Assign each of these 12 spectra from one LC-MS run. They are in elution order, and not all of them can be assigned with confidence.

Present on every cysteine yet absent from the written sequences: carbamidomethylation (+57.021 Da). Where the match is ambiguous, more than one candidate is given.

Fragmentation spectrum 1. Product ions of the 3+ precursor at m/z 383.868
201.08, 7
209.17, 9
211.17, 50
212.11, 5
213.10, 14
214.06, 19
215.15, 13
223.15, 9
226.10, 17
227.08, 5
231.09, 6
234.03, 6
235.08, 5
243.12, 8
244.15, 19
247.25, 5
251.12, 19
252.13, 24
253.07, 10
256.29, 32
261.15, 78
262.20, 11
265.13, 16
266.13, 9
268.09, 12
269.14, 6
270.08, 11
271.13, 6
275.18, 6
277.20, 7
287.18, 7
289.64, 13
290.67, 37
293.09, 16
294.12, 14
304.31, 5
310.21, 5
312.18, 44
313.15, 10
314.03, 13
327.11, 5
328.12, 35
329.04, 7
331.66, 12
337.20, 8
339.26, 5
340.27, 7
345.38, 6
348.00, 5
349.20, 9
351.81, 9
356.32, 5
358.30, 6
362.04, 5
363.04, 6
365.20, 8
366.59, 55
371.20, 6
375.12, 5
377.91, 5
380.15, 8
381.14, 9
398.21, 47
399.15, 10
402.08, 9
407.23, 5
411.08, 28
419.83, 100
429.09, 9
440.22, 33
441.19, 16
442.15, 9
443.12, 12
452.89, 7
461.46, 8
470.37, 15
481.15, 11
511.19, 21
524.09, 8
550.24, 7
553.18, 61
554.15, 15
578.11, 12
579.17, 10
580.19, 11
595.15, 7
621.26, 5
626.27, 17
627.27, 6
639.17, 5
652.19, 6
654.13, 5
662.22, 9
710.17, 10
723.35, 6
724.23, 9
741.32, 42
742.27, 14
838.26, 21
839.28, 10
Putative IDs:
1. PLTPN[Deamidated]DIHNK, 98%
Monoisotopic mass: 1148.5826 Da
Organism: Bacillus subtilis
Neutral mass: 1148.582 Da
Matched peaks:
261.15	y2+
398.21	y3+
511.19	y4+
256.29	y4++
626.27	y5+
741.32	y6+
371.20	y6++
419.83	y7++
470.37	y8++
211.17	b2+
312.18	b3+
243.12	y2-H2O+
244.15	y2-NH3+
380.15	y3-H2O+
621.26	b6-H2O+
399.15	y3+ isotope
627.27	y5+ isotope
742.27	y6+ isotope

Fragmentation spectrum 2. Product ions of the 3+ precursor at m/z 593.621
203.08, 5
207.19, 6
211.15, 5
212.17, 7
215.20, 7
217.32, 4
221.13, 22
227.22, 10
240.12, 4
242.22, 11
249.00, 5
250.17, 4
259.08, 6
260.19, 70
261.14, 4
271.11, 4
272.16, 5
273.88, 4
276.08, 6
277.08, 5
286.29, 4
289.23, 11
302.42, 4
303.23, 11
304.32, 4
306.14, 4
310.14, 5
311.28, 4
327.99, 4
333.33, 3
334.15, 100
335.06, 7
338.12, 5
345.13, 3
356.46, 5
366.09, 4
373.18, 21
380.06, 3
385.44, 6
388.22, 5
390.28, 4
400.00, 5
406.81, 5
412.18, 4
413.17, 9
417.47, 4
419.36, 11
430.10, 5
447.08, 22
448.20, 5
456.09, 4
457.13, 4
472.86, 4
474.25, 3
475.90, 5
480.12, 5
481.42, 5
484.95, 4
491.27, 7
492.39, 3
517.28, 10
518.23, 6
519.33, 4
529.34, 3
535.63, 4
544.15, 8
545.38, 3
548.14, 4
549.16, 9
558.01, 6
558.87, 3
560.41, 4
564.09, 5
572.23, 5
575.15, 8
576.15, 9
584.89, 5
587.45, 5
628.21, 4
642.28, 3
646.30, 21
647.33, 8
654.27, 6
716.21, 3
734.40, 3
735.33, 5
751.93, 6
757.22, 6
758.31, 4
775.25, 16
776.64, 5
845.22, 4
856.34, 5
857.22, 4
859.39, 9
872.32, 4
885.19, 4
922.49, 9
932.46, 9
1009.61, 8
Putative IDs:
1. M[Oxidation]KTNYDSFEETIKR at M+1, 99%
Monoisotopic mass: 1776.8353 Da
Organism: Bacillus subtilis
Neutral mass: 1777.841 Da (M+1 peak)
Matched peaks:
303.23	y2+
517.28	y4+
646.30	y5+
775.25	y6+
922.49	y7+
1009.61	y8+
276.08	b2+
491.27	b4+
654.27	b5+
856.34	b7+
647.33	y5+ isotope

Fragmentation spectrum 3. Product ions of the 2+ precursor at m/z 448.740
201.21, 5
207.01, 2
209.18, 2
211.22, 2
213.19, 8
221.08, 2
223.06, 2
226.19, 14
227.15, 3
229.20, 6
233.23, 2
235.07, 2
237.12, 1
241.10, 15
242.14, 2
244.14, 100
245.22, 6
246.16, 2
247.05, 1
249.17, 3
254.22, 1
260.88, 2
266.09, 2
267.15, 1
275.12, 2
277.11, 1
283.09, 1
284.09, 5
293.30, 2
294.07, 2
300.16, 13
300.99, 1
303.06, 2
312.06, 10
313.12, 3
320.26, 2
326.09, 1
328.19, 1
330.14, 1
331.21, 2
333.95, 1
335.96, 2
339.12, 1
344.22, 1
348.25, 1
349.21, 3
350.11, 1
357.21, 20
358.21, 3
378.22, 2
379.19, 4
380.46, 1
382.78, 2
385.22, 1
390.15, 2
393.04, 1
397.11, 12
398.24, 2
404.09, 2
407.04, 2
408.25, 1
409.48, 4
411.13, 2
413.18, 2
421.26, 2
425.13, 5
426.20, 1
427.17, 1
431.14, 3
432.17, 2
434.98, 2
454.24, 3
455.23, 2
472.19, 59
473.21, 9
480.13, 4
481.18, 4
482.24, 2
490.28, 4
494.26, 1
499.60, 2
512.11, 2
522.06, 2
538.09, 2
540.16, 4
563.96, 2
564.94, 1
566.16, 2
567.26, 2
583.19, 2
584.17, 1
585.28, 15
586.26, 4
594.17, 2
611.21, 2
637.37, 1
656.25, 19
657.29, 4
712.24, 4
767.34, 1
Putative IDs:
1. E[Dehydrated]EAIDLPK, 50%
2. EE[Dehydrated]AIDLPK, 40%
Organism: Bacillus subtilis
Neutral mass: 895.465 Da
Matched peaks, taking the likeliest candidate:
244.14	y2+
357.21	y3+
472.19	y4+
585.28	y5+
656.25	y6+
241.10	b2+
312.06	b3+
425.13	b4+
540.16	b5+
226.19	y2-H2O+
454.24	y4-H2O+
294.07	b3-H2O+
407.04	b4-H2O+
522.06	b5-H2O+
284.09	a3+
397.11	a4+
358.21	y3+ isotope
426.20	b4+ isotope
473.21	y4+ isotope
586.26	y5+ isotope
657.29	y6+ isotope

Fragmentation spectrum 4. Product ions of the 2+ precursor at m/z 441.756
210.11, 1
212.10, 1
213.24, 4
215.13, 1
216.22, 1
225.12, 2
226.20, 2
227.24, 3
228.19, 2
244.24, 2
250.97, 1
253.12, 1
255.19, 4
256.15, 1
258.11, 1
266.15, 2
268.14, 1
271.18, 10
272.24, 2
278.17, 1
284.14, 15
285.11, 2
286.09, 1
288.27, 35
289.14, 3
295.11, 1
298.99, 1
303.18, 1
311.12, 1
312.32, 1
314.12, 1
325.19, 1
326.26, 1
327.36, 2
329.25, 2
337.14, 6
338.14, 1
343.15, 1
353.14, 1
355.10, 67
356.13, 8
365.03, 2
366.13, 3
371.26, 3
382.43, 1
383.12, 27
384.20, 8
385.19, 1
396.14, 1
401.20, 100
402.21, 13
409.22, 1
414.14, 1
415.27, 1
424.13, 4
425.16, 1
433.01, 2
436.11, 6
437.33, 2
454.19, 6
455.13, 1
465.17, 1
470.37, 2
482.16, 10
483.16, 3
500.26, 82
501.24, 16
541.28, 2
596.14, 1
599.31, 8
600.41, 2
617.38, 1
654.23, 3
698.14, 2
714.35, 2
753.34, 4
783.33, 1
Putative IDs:
1. E[Dehydrated]GDVVIIR, 45%
2. EGD[Dehydrated]VVIIR, 40%
Organism: Bacillus subtilis
Neutral mass: 881.497 Da
Matched peaks, taking the likeliest candidate:
288.27	y2+
401.20	y3+
500.26	y4+
599.31	y5+
284.14	b3+
383.12	b4+
482.16	b5+
271.18	y2-NH3+
753.34	y7-H2O+
355.10	a4+
454.19	a5+
402.21	y3+ isotope
483.16	b5+ isotope
501.24	y4+ isotope
600.41	y5+ isotope

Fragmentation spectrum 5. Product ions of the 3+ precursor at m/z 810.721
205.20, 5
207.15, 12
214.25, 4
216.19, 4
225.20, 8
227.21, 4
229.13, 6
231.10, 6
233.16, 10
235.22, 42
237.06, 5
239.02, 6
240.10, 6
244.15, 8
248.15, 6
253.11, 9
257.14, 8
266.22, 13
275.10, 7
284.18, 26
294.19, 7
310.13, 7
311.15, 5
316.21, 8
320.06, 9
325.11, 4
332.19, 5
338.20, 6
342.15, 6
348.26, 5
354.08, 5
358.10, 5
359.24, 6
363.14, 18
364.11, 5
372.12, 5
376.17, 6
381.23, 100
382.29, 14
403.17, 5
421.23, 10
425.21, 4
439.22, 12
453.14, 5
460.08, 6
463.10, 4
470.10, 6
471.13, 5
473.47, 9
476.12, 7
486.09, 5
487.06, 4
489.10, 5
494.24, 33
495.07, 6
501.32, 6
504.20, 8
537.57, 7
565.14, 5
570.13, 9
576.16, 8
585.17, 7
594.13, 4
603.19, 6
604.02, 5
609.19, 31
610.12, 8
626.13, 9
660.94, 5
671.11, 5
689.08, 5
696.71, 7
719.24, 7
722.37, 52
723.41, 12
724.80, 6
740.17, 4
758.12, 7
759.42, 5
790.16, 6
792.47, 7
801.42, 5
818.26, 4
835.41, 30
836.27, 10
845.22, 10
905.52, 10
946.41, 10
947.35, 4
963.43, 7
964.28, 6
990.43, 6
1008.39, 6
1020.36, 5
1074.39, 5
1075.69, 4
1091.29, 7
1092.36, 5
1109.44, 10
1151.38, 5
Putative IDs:
1. GMMTTVHSYTN[Deamidated]DQQILDLPHK, 40%
2. GMMTTVHSYTNDQ[Deamidated]QILDLPHK, 30%
3. GMMTTVHSYTNDQQ[Deamidated]ILDLPHK, 20%
4. GMMTTVHSYTNDQQILDLPHK at M+1, 5%
Organism: Bacillus subtilis
Neutral mass: 2429.141 Da
Matched peaks, taking the likeliest candidate:
284.18	y2+
381.23	y3+
494.24	y4+
609.19	y5+
722.37	y6+
835.41	y7+
963.43	y8+
905.52	y15++
320.06	b3+
421.23	b4+
845.22	b8+
1008.39	b9+
1109.44	b10+
363.14	y3-H2O+
382.29	y3+ isotope
495.07	y4+ isotope
610.12	y5+ isotope
723.41	y6+ isotope
836.27	y7+ isotope

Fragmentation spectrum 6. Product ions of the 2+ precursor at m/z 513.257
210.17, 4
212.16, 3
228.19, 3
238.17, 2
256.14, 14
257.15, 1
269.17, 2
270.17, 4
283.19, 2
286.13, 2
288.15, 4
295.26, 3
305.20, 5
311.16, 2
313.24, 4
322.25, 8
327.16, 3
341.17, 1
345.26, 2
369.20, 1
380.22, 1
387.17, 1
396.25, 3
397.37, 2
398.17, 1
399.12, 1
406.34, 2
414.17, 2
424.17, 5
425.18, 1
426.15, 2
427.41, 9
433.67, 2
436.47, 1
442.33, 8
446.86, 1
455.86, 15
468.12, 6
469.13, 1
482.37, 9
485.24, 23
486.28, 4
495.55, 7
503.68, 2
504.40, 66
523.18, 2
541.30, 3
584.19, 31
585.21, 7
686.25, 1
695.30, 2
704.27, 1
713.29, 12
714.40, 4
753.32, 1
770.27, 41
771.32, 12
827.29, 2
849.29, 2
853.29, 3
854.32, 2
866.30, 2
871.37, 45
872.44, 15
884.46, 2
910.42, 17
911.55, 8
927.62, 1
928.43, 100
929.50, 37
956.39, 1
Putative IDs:
1. PGTGEVYFR, 99%
Monoisotopic mass: 1024.4978 Da
Organism: Bacillus subtilis
Neutral mass: 1024.499 Da
Termini: one end was not made by the enzyme
Matched peaks:
322.25	y2+
485.24	y3+
584.19	y4+
713.29	y5+
770.27	y6+
871.37	y7+
928.43	y8+
256.14	b3+
313.24	b4+
442.33	b5+
541.30	b6+
305.20	y2-NH3+
468.12	y3-NH3+
853.29	y7-H2O+
427.41	y7-H2O++
910.42	y8-H2O+
455.86	y8-H2O++
238.17	b3-H2O+
295.26	b4-H2O+
424.17	b5-H2O+
523.18	b6-H2O+
228.19	a3+
414.17	a5+
504.40	parent-H2O++
425.18	b5-H2O+ isotope
469.13	y3-NH3+ isotope
486.28	y3+ isotope
585.21	y4+ isotope
714.40	y5+ isotope
771.32	y6+ isotope
872.44	y7+ isotope
911.55	y8-H2O+ isotope
929.50	y8+ isotope

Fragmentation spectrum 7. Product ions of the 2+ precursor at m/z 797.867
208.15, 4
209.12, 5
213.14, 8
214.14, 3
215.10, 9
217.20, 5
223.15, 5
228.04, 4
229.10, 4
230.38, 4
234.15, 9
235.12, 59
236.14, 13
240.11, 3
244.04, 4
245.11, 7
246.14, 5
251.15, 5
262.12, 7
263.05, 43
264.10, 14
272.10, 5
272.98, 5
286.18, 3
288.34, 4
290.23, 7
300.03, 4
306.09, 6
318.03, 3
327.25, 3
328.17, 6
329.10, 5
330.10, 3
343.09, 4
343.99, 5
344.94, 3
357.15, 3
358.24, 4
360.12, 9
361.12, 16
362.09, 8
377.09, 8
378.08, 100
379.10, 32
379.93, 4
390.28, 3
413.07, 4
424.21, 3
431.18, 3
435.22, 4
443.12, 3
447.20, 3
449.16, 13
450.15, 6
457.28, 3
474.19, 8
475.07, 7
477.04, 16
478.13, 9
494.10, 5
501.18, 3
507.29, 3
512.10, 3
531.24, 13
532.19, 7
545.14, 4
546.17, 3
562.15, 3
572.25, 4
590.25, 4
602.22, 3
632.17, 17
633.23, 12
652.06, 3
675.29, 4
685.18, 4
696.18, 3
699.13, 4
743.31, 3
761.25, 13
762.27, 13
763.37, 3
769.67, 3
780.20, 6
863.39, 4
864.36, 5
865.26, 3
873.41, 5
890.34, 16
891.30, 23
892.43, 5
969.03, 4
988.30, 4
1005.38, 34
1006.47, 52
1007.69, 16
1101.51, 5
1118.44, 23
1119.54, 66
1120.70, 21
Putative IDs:
1. N[Deamidated]FDVLDEETGLADR, 90%
Monoisotopic mass: 1593.7158 Da
Organism: Bacillus subtilis
Neutral mass: 1593.719 Da
Matched peaks:
361.12	y3+
474.19	y4+
531.24	y5+
632.17	y6+
761.25	y7+
890.34	y8+
1005.38	y9+
1118.44	y10+
263.05	b2+
378.08	b3+
477.04	b4+
590.25	b5+
272.10	y2-H2O+
343.09	y3-H2O+
743.31	y7-H2O+
245.11	b2-H2O+
360.12	b3-H2O+
572.25	b5-H2O+
235.12	a2+
449.16	a4+
562.15	a5+
379.10	b3+ isotope

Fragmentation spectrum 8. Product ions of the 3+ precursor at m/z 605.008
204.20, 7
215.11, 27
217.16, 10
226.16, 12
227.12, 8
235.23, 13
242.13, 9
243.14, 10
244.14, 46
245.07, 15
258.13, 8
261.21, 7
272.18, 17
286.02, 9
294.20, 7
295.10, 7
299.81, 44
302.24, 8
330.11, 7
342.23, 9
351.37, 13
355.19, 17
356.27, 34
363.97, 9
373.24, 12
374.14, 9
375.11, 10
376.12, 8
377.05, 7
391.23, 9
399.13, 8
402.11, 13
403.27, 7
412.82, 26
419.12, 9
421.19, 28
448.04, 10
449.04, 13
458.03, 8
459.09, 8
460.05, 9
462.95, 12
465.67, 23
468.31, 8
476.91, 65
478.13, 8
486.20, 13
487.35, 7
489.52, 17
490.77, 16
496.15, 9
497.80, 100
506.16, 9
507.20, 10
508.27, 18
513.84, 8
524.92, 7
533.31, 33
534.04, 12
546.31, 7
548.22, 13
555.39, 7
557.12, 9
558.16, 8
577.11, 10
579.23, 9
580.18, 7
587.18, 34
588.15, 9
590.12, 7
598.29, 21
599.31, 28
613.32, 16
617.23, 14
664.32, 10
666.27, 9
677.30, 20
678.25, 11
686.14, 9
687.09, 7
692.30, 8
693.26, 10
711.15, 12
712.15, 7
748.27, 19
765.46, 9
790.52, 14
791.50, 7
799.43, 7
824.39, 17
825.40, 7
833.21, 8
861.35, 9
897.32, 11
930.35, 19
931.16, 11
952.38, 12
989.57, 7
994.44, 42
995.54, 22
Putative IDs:
1. K[Butyryl]RNEILQLMMIEPK, 80%
Neutral mass: 1812.002 Da
Matched peaks:
244.14	y2+
373.24	y3+
486.20	y4+
617.23	y5+
748.27	y6+
861.35	y7+
989.57	y8+
235.23	b3++
598.29	b4+
299.81	b4++
356.27	b5++
824.39	b6+
412.82	b6++
476.91	b7++
533.31	b8++
355.19	b2+ or y3-H2O+
825.40	b6+ isotope

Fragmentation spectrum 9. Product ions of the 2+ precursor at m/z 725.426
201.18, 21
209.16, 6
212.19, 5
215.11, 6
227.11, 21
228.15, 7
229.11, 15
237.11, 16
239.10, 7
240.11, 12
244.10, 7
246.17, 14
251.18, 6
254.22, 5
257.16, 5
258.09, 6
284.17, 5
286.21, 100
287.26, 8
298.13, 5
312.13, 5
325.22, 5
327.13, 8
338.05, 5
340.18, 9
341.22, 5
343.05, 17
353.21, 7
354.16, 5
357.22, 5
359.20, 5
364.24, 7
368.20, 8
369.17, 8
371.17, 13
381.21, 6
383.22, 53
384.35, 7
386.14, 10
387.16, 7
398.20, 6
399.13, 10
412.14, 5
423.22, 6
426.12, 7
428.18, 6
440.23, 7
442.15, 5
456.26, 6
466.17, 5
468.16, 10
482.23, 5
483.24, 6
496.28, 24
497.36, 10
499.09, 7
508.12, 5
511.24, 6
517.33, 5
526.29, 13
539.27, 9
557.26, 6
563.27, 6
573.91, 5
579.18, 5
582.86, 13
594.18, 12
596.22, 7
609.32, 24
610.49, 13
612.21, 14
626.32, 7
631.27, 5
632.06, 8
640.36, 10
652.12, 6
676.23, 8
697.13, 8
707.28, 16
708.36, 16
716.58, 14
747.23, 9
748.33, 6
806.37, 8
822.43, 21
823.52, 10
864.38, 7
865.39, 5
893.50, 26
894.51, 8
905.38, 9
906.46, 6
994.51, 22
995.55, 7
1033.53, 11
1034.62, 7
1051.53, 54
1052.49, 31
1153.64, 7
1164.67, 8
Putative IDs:
1. GIDLGTANVLIHVK, 99%
Monoisotopic mass: 1448.8351 Da
Organism: Bacillus subtilis
Neutral mass: 1448.837 Da
Termini: one end was not made by the enzyme
Matched peaks:
246.17	y2+
383.22	y3+
496.28	y4+
609.32	y5+
708.36	y6+
822.43	y7+
893.50	y8+
994.51	y9+
1051.53	y10+
526.29	y10++
1164.67	y11+
582.86	y11++
640.36	y12++
697.13	y13++
286.21	b3+
399.13	b4+
456.26	b5+
557.26	b6+
229.11	y2-NH3+
1033.53	y10-H2O+
381.21	b4-H2O+
539.27	b6-H2O+
258.09	a3+
371.17	a4+
428.18	a5+
716.58	parent-H2O++
384.35	y3+ isotope
497.36	y4+ isotope
610.49	y5+ isotope
823.52	y7+ isotope
894.51	y8+ isotope
995.55	y9+ isotope
1052.49	y10+ isotope

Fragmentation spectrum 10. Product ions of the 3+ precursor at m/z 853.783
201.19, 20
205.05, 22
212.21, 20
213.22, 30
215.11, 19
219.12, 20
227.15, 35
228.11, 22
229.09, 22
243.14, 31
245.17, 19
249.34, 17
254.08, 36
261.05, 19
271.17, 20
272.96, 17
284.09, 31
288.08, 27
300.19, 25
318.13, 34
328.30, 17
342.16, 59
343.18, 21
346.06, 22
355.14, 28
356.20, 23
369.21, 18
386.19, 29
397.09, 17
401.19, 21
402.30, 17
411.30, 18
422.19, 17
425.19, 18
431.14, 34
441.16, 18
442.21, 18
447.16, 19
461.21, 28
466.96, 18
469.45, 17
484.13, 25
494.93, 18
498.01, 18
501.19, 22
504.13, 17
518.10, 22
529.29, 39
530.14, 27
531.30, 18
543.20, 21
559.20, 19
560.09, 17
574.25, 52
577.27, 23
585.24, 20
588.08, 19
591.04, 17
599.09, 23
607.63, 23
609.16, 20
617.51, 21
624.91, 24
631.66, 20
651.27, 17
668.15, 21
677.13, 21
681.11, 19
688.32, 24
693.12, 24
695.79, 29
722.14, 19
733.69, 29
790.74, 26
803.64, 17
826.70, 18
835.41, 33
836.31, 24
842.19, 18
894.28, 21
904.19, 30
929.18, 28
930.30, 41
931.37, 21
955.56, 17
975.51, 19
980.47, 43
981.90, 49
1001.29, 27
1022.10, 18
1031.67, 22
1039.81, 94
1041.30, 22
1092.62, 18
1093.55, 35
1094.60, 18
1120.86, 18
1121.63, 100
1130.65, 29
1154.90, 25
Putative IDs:
1. GFIYNEQTRDQLLSSLYELIR at M+1, 85%
2. GFIYN[Deamidated]EQTRDQLLSSLYELIR, 10%
Monoisotopic mass: 2557.3177 Da
Organism: Bacillus subtilis
Neutral mass: 2558.327 Da (M+1 peak)
Matched peaks, taking the likeliest candidate:
288.08	y2+
401.19	y3+
980.47	y8+
1093.55	y9+
803.64	y13++
1039.81	y17++
205.05	b2+
318.13	b3+
577.27	b5-H2O+
1094.60	y9+ isotope

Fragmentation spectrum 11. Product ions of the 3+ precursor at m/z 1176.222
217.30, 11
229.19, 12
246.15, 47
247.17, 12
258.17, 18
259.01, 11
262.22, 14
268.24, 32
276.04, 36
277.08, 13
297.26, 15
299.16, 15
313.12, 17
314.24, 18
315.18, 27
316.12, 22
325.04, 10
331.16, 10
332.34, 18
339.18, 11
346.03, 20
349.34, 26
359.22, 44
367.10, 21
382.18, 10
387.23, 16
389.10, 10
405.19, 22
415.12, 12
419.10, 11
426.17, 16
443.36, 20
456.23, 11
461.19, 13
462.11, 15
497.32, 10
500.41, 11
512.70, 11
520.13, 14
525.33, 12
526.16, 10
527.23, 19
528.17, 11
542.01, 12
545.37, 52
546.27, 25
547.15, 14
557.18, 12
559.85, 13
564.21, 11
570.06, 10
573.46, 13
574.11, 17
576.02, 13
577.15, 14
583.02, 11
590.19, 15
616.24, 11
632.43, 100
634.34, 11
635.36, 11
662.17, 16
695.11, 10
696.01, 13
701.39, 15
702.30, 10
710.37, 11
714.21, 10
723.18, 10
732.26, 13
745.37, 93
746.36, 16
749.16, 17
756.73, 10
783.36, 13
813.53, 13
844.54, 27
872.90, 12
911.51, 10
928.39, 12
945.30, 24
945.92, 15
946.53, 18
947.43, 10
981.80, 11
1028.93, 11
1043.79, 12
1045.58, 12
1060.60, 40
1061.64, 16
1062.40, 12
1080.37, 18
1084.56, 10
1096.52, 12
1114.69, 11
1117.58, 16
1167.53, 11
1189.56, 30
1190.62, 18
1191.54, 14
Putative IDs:
1. LAQDSFSTDDYLFQEGQYLDEDTVLSWLAR at M+1, 90%
Monoisotopic mass: 3524.6260 Da
Organism: Bacillus subtilis
Neutral mass: 3525.644 Da (M+1 peak)
Matched peaks:
246.15	y2+
359.22	y3+
545.37	y4+
632.43	y5+
745.37	y6+
844.54	y7+
1060.60	y9+
1189.56	y10+
313.12	b3+
662.17	b6+
1080.37	b10+
546.27	y4+ isotope
746.36	y6+ isotope
1061.64	y9+ isotope
1190.62	y10+ isotope

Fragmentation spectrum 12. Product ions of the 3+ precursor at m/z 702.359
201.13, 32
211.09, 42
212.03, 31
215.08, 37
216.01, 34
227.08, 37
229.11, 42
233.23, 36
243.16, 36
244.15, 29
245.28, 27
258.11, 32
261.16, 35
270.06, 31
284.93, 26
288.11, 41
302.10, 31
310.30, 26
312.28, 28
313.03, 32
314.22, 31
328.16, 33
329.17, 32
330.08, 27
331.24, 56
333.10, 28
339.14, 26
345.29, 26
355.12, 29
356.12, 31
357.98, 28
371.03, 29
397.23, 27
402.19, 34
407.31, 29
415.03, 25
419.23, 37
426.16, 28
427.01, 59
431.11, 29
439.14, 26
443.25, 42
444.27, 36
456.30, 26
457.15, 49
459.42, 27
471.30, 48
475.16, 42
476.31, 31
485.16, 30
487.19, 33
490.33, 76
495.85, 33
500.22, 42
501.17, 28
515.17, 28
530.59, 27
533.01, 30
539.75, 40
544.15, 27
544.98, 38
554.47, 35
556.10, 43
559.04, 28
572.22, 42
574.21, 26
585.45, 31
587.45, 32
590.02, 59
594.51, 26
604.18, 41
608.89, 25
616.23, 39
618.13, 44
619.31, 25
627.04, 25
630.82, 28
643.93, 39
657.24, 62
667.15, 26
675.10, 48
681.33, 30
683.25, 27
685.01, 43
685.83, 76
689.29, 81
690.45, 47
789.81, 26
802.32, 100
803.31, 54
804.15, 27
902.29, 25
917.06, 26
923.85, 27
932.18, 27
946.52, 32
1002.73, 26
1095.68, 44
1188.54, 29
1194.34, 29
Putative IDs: not identified
Neutral mass: 2104.055 Da

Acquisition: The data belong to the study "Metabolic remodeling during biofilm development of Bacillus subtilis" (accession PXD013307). Sample: Bacillus subtilis subsp. subtilis NCIB 3610 = ATCC 6051 = DSM 10. Sample details: strain: NCIB 3610; material: pellicle biofilm cells; time: 32 h. Proteolytic enzyme: trypsin. Precursor fragmentation: HCD. Fragment m/z values are accurate only to about 0.5.